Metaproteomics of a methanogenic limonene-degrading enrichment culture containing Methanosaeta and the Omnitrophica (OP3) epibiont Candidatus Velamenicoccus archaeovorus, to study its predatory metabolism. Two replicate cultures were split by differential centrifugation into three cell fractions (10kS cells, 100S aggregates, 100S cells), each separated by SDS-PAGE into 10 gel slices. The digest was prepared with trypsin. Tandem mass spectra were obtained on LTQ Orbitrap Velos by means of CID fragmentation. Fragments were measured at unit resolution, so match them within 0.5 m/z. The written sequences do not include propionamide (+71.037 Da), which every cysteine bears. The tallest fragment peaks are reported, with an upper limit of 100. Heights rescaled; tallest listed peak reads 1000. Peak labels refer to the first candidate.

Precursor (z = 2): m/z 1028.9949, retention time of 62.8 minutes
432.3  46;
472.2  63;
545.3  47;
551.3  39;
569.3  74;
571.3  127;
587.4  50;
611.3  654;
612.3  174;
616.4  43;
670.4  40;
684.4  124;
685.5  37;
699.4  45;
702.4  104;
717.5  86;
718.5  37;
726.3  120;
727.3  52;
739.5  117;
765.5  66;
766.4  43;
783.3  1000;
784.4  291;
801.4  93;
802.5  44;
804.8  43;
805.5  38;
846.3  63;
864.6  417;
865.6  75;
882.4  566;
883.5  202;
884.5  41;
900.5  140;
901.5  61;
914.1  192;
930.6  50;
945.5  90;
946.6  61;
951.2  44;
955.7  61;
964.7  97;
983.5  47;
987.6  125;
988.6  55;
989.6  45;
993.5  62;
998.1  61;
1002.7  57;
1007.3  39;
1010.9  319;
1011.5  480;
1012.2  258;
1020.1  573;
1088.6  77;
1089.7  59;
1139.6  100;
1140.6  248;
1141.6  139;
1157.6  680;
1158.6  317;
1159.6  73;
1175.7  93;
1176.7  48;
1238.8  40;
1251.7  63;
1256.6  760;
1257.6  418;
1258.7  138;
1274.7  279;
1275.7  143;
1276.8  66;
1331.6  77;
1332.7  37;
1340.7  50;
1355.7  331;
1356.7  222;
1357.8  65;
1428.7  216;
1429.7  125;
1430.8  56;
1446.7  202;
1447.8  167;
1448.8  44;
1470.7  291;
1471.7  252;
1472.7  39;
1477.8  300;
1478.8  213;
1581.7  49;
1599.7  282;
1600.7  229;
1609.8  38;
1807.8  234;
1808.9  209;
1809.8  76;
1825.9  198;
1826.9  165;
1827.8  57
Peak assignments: 569.3 (b5-H2O), 587.4 (b5), 611.3 (y5), 612.3 (y5 isotope), 684.4 (b6-H2O), 702.4 (b6), 726.3 (y6), 727.3 (y6 isotope), 783.3 (y7), 801.4 (b7), 802.5 (b7 isotope), 864.6 (y15++), 882.4 (y8), 900.5 (b8), 901.5 (b8 isotope), 914.1 (y16++), 964.7 (y17++), 1011.5 (b9-NH3 or y9-H2O), 1020.1 (precursor-H2O++), 1139.6 (y10-H2O), 1140.6 (y10-NH3), 1141.6 (y10-NH3 isotope), 1157.6 (y10), 1158.6 (y10 isotope), 1175.7 (b10), 1176.7 (b10 isotope), 1256.6 (y11), 1257.6 (y11 isotope), 1274.7 (b11), 1275.7 (b11 isotope), 1331.6 (b12), 1332.7 (b12 isotope), 1355.7 (y12), 1356.7 (y12 isotope), 1428.7 (b13-H2O), 1446.7 (b13), 1447.8 (b13 isotope), 1470.7 (y13), 1471.7 (y13 isotope), 1581.7 (y14-H2O), 1599.7 (y14), 1600.7 (y14 isotope), 1609.8 (b14), 1807.8 (b16-H2O), 1825.9 (b16), 1826.9 (y16), 1827.8 (y16 isotope)
Leading candidate: ETVKEDVVQFVGDYTDGR (prob. 99%)
Modified residues: none; Molecular formula: C89H137N23O33; Calculated mass: 2055.9749 Da; Intensity explained: 71%; Backbone bonds with an ion: 14 of 17; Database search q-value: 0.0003; Observed mass: 2055.975 Da; Order taken from the database: Q9-F10, T15-D16, G17-R18